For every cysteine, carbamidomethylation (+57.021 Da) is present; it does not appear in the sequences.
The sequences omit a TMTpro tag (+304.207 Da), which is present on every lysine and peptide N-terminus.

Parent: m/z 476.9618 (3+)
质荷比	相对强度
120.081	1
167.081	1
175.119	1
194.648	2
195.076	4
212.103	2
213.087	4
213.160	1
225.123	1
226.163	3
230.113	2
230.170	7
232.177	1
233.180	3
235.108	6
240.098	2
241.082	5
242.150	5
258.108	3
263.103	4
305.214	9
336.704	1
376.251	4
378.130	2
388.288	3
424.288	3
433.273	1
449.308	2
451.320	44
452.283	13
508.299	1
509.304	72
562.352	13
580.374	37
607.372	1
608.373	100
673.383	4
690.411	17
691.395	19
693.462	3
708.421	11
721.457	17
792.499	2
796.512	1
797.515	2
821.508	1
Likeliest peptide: FGVIQEK
Probability correct: 99%
PTMs: only the fixed ones | Elemental formula: C54[13C]14H111N11[15N]4O17 | Theoretical neutral mass: 1427.8633 Da | Matched intensity: 77% | Backbone bonds with an ion: 5 of 6 | Protein: Very long-chain specific acyl-CoA dehydrogenase, mitochondrial (ACADVL, A0A9F2RBI8) | Taxon: Python bivittatus | Residues whose order the peaks leave open: Q5-E6
Interpreted peaks: y1 451.320; y1++ 226.163; y3 708.421; y4 821.508; b1 452.283; b2 509.304; b3 608.373; b4 721.457; y2-H2O 562.352; y3-H2O 690.411; y3-NH3 691.395; a1 424.288; a4 693.462; VI internal 213.160; QE-CO internal 230.113; QE-H2O internal 240.098; IQ internal 242.150; QE internal 258.108; imm. F 120.081; whole tag 305.214

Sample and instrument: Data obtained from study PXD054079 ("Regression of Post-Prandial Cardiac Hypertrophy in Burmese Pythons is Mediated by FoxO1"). Organism of origin: Python bivittatus. The sample: material: heart ventricle tissue; mixed: pooled feeding timepoints (TMT multiplex). The digest was prepared with trypsin. The spectra were recorded on Q Exactive HF-X. Fragment peaks have been charge-reduced to 1+ wherever their charge could be determined.